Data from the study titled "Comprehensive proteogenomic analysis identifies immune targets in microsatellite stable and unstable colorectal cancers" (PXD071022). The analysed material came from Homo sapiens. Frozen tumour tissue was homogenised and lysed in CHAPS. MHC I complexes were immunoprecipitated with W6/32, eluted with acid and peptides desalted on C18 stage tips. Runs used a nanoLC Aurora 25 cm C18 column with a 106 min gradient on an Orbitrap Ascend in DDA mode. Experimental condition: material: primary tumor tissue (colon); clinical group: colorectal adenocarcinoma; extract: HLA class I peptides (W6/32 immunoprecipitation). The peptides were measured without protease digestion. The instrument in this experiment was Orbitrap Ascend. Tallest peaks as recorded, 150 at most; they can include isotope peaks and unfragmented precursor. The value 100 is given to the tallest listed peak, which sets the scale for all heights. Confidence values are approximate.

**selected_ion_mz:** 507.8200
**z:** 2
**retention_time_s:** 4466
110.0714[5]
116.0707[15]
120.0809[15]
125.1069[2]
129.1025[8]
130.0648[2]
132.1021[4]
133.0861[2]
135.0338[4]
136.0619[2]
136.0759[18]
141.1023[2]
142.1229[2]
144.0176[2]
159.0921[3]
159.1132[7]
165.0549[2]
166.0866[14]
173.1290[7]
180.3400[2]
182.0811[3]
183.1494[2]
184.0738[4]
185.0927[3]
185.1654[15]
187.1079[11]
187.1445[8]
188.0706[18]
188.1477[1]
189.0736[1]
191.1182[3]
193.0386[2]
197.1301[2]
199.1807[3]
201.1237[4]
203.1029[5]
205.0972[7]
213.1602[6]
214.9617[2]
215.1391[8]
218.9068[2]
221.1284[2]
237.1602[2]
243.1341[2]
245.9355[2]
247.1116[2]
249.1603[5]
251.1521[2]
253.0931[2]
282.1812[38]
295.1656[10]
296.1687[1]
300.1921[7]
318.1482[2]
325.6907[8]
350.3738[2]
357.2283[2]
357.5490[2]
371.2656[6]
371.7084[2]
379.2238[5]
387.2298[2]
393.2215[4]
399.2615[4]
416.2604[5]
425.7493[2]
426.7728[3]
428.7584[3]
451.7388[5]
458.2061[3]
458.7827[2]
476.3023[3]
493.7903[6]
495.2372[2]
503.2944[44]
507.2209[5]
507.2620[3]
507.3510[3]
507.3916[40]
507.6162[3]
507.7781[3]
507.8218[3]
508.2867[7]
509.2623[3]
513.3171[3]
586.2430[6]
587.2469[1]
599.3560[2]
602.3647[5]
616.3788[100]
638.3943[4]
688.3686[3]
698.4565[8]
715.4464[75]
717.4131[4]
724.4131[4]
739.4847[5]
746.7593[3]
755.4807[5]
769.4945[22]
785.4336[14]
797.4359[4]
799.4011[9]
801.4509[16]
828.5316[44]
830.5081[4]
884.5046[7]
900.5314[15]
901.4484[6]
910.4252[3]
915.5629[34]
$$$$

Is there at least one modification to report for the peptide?
Negative.

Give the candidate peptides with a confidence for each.
VSLVISRQL (99%)

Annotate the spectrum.
y1 at 132.1021, a2 at 159.1132, SL-CO internal at 173.1290, LV-CO internal at 185.1654, b2 at 187.1079, SL internal at 201.1237, LV internal at 213.1602, y2-NH3 at 243.1341, b3-H2O at 282.1812, b3 at 300.1921, a4 at 371.2656, b4 at 399.2615, y3 at 416.2604, y4 at 503.2944, p(2+) at 507.8218, y5-NH3 at 599.3560, y5 at 616.3788, y6 at 715.4464, b7 at 755.4807, y7 at 828.5316, y8 at 915.5629

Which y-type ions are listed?
y1, y3, y4, y5, y6, y7 and y8.

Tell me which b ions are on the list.
b2, b3, b4 and b7.

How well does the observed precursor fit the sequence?
Theoretical m/z = 507.8189, thus error = +2.1 ppm.

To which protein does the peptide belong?
COP9 signalosome complex subunit 4 (COPS4, Q9BT78), residues 57 to 65.